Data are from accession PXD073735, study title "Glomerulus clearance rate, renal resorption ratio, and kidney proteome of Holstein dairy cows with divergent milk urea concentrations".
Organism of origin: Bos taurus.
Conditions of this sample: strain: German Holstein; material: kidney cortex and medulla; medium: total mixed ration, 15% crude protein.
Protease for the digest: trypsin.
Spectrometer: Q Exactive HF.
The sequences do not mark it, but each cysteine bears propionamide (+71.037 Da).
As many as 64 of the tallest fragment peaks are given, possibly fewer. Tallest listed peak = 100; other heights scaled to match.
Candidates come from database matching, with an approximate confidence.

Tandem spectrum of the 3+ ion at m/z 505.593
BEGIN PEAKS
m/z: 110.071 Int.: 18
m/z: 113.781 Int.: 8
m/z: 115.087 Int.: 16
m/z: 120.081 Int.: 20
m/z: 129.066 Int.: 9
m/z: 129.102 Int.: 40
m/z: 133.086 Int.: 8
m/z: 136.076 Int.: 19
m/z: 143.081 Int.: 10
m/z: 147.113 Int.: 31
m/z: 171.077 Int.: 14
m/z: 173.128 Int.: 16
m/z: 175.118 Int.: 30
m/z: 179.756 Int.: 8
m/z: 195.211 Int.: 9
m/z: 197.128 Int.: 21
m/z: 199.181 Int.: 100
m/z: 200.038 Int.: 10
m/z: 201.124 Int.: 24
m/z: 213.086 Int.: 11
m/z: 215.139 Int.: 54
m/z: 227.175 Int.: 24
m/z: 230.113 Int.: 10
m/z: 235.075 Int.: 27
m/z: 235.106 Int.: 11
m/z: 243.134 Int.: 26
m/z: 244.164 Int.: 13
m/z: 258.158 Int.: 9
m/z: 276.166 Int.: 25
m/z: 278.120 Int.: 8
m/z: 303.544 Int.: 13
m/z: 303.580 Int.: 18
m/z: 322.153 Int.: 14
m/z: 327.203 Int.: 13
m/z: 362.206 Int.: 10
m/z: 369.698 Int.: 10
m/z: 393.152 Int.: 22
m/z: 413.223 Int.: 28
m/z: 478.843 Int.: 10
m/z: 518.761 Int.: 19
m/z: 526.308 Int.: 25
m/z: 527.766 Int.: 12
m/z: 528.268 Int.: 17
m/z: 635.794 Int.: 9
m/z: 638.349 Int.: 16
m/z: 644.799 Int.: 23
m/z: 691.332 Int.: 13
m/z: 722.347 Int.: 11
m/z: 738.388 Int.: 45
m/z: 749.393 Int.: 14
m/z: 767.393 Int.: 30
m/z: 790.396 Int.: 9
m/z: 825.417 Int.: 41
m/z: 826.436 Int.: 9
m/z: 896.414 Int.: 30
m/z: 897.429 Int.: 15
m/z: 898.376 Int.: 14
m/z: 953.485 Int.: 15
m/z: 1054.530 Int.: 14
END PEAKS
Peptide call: LLSM(ox)TQSPDLHTR (99%)
Mods: oxidation on M4; Bonds covered: 9 of 12; From protein: Tubulin-specific chaperone D (TBCD, Q28205); Measured neutral mass: 1513.757 Da; Residues whose order the peaks leave open: S3-M4, P8-D9
Peak labels: [(110.071, "imm(H)"), (175.118, "y1"), (199.181, "a2"), (227.175, "b2"), (258.158, "y2-H2O"), (276.166, "y2"), (369.698, "y6(2+)"), (413.223, "y3"), (518.761, "y9-H2O(2+)"), (526.308, "y4"), (527.766, "y9(2+)"), (635.794, "y11-H2O(2+)"), (644.799, "y11(2+)"), (738.388, "y6"), (825.417, "y7"), (953.485, "y8"), (1054.530, "y9")]